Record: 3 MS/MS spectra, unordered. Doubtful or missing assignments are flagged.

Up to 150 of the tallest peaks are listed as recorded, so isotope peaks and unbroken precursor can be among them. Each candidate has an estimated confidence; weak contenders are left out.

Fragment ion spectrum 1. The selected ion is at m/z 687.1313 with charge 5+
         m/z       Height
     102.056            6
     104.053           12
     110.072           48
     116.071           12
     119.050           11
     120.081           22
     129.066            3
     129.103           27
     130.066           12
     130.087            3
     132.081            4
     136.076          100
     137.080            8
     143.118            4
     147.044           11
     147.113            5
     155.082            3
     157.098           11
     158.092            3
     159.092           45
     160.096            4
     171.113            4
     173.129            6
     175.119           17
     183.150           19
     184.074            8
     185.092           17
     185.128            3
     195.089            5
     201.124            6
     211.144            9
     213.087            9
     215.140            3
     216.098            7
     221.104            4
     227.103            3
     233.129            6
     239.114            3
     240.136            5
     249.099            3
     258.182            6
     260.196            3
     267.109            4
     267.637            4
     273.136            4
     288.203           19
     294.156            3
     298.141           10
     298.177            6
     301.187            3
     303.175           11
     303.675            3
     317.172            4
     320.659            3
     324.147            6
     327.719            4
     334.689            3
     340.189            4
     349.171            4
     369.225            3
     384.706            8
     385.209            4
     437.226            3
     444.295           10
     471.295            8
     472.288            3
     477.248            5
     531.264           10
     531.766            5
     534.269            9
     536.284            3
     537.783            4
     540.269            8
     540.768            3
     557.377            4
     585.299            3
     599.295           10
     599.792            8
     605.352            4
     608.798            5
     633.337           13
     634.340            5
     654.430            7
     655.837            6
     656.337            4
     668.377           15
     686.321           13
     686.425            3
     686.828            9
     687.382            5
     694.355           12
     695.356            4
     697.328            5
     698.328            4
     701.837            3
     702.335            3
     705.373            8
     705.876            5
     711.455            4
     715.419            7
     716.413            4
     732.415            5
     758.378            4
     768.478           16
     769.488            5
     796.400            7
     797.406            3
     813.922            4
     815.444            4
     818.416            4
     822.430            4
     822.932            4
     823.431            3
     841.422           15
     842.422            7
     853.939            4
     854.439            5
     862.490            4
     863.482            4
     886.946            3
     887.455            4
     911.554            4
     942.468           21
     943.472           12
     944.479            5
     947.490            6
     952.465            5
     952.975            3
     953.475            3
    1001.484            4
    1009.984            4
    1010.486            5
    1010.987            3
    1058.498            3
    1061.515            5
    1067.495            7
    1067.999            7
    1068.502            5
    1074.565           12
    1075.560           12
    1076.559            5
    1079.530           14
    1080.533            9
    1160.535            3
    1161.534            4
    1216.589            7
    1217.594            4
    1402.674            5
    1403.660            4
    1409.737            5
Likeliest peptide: YPIEHGVVTNWDDMEKIWHHTFYNELR at M+2
Est. probability: 0.95
Lower-ranked matches: YPIEHGVVTN(deam)WDDMEKIWHHTFYNELR at M+1 0.05
PTMs: none; Formula: C158H221N41O44S; Share of listed intensity explained: 61%; Order not fixed by the main ion series: Y1-H5, V8-N10, Y23-E25
Identified fragments under the best match: 102.056 -> E immonium, 104.053 -> M immonium, 110.072 -> H immonium, 120.081 -> F immonium, 129.103 -> internal GV-CO, 136.076 -> Y immonium, 137.080 -> Y immonium isotope, 157.098 -> internal GV, 158.092 -> y1-NH3, 159.092 -> W immonium, 160.096 -> W immonium isotope, 173.129 -> internal VT-CO, 175.119 -> y1, 183.150 -> internal PI-CO, 195.089 -> internal HG, 201.124 -> internal VT, 211.144 -> internal PI, 216.098 -> internal TN, 221.104 -> internal HT-H2O, 233.129 -> a2, 239.114 -> internal HT, 249.099 -> internal EH-H2O, 267.109 -> internal EH, 288.203 -> y2, 294.156 -> internal HGV, 320.659 -> b5++, 324.147 -> internal WH, 340.189 -> internal PIE, 349.171 -> b6++, 477.248 -> internal PIEH, 531.264 -> y8-H2O++, 531.766 -> y8-H2O++ isotope, 534.269 -> internal PIEHG, 540.269 -> y8++, 540.768 -> y8++ isotope, 608.798 -> y9++, 633.337 -> internal PIEHGV, 634.340 -> internal PIEHGV isotope, 694.355 -> y5, 695.356 -> y5 isotope, 697.328 -> b6, 698.328 -> b6 isotope, 701.837 -> y10++, 702.335 -> y10++ isotope, 758.378 -> y11++, 796.400 -> b7, 797.406 -> b7 isotope, 813.922 -> y12-NH3++, 822.430 -> y12++, 822.932 -> y12++ isotope, 823.431 -> y12++ 2nd isotope, 841.422 -> y6, 842.422 -> y6 isotope, 886.946 -> y13++, 887.455 -> y13++ isotope, 942.468 -> y7, 943.472 -> y7 isotope, 944.479 -> y7 2nd isotope, 952.465 -> y14++, 952.975 -> y14++ isotope, 953.475 -> y14++ 2nd isotope, 1009.984 -> y15++, 1010.486 -> y15++ isotope, 1010.987 -> y15++ 2nd isotope, 1058.498 -> y16-H2O++, 1061.515 -> y8-H2O, 1067.495 -> y16++, 1067.999 -> y16++ isotope, 1068.502 -> y16++ 2nd isotope, 1079.530 -> y8, 1080.533 -> y8 isotope, 1160.535 -> y17++, 1216.589 -> y9, 1217.594 -> y9 isotope, 1402.674 -> y10

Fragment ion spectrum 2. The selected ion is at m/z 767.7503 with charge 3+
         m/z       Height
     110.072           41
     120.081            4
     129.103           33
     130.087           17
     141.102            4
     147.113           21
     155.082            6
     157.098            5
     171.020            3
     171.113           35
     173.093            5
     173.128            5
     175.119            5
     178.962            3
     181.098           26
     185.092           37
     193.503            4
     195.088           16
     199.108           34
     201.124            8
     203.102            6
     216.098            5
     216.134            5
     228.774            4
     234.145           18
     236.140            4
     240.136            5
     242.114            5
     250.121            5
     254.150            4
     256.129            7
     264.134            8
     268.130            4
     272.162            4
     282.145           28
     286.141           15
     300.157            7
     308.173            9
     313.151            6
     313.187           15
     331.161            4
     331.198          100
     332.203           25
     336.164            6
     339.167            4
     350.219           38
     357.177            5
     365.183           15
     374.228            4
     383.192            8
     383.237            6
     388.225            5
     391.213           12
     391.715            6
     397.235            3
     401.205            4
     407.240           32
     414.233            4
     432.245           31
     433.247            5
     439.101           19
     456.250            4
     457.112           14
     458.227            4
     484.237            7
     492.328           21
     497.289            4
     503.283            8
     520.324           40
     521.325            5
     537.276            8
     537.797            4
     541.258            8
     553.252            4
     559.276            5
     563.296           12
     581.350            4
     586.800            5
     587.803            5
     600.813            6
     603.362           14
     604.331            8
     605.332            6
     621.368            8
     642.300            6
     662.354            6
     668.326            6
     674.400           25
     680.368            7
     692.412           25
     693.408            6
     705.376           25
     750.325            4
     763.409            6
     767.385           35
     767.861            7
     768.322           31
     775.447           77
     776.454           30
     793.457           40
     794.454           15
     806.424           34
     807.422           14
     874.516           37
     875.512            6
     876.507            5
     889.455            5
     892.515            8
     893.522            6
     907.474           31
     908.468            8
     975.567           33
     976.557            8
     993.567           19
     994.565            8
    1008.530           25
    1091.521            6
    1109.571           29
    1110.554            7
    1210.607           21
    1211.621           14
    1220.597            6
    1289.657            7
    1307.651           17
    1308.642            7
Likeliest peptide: VLHGITATVTPTTTTTTTATPSK at M+1
Est. probability: 0.99
Lower-ranked matches: -
PTMs: none; Formula: C99H170N26O36; Share of listed intensity explained: 75%; Order not fixed by the main ion series: V1-H3
Identified fragments: 110.072 -> H immonium, 129.103 -> y1-H2O, 130.087 -> y1-NH3, 147.113 -> y1, 155.082 -> internal TA-H2O, 157.098 -> y3-H2O++, 171.113 -> internal GI, 173.093 -> internal TA, 173.128 -> internal TV-CO, 181.098 -> internal TP-H2O, 185.092 -> internal PS, 195.088 -> internal HG, 199.108 -> internal TP, 201.124 -> internal TV, 203.102 -> internal TT, 216.134 -> y2-H2O, 234.145 -> y2, 254.150 -> internal GIT-H2O, 268.130 -> internal TPS-H2O, 272.162 -> internal GIT, 282.145 -> internal TPT-H2O, 286.141 -> internal TPS, 300.157 -> internal TPT, 308.173 -> internal LHG, 313.187 -> y3-H2O, 331.198 -> y3, 332.203 -> y3 isotope, 350.219 -> b3, 357.177 -> internal ATPS, 388.225 -> b8-H2O++, 397.235 -> b8++, 401.205 -> internal TPTT, 407.240 -> b4, 414.233 -> y4-H2O, 432.245 -> y4, 433.247 -> y4 isotope, 492.328 -> a5, 497.289 -> b10++, 503.283 -> y5, 520.324 -> b5, 521.325 -> b5 isotope, 603.362 -> b6-H2O, 604.331 -> y6, 605.332 -> y6 isotope, 621.368 -> b6, 674.400 -> b7-H2O, 692.412 -> b7, 705.376 -> y7, 775.447 -> b8-H2O, 776.454 -> b8-H2O isotope, 793.457 -> b8, 794.454 -> b8 isotope, 806.424 -> y8, 807.422 -> y8 isotope, 874.516 -> b9-H2O, 875.512 -> b9-H2O isotope, 889.455 -> y9-H2O, 892.515 -> b9, 893.522 -> b9 isotope, 907.474 -> y9, 975.567 -> b10-H2O, 993.567 -> b10, 994.565 -> b10 isotope, 1008.530 -> y10, 1109.571 -> y11, 1210.607 -> y12, 1211.621 -> y12 isotope, 1289.657 -> y13-H2O

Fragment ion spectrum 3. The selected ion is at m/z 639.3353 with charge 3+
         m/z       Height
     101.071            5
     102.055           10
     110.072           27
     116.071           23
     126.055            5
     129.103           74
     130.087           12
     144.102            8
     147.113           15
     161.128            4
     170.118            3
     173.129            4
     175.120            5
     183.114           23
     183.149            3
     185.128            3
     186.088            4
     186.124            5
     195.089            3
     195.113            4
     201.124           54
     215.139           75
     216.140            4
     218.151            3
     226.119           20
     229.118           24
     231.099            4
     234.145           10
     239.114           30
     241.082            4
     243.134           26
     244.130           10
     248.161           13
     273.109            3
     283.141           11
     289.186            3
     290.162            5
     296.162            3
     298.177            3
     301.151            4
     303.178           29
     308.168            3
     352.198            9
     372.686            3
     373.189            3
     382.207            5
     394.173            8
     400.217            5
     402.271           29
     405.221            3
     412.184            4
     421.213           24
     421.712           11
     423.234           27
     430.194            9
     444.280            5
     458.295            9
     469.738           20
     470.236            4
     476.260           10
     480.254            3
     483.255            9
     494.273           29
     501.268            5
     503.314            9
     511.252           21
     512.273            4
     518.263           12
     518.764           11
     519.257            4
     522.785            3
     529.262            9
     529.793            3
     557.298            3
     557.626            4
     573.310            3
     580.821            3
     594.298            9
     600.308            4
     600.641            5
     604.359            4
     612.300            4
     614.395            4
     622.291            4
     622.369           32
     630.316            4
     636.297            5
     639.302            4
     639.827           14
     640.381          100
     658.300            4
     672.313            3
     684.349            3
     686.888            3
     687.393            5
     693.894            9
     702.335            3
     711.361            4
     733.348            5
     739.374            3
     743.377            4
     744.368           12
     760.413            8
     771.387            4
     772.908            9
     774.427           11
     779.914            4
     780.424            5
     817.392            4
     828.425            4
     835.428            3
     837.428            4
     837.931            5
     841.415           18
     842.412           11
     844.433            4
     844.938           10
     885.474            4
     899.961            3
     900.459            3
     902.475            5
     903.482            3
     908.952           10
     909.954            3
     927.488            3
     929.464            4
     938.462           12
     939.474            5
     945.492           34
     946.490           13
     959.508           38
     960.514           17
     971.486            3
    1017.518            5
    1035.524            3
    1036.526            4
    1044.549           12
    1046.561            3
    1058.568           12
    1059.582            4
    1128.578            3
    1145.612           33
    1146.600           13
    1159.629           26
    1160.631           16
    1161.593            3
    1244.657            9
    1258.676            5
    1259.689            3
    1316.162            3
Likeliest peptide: VEEGDKVTVGQC(cam)R(me)PLSK
Est. probability: 0.80
Lower-ranked matches: another sequence or form 0.20
Identified fragments: 101.071 -> Q immonium, 102.055 -> E immonium, 129.103 -> y1-H2O, 130.087 -> y1-NH3, 147.113 -> y1, 201.124 -> a2, 229.118 -> b2, 234.145 -> y2, 298.177 -> internal PLS, 301.151 -> internal GDK, 400.217 -> internal GDKV, 430.194 -> internal EGDK, 444.280 -> y4, 480.254 -> y8++, 529.793 -> y9++, 614.395 -> y5, 658.300 -> b6, 693.894 -> y12++, 774.427 -> y6, 779.914 -> y14++, 835.428 -> y15-H2O++, 844.433 -> y15++, 885.474 -> y7-NH3, 899.961 -> y16-H2O++, 900.459 -> y16-H2O++ isotope, 902.475 -> y7, 903.482 -> y7 isotope, 908.952 -> y16++, 959.508 -> y8, 960.514 -> y8 isotope, 1058.568 -> y9, 1159.629 -> y10, 1160.631 -> y10 isotope, 1258.676 -> y11, 1259.689 -> y11 isotope

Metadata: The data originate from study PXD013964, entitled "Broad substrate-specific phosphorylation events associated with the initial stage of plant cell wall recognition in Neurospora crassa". The sample was taken from Neurospora crassa. Sample details: strain: FGSC 2489; genotype: wild type; medium: Vogel's salts, pre-grown on 2% sucrose; treatment: D-galacturonic acid + L-rhamnose; dose: 1 mM each; time: 2 minute. Digested with trypsin. The instrument was Q Exactive.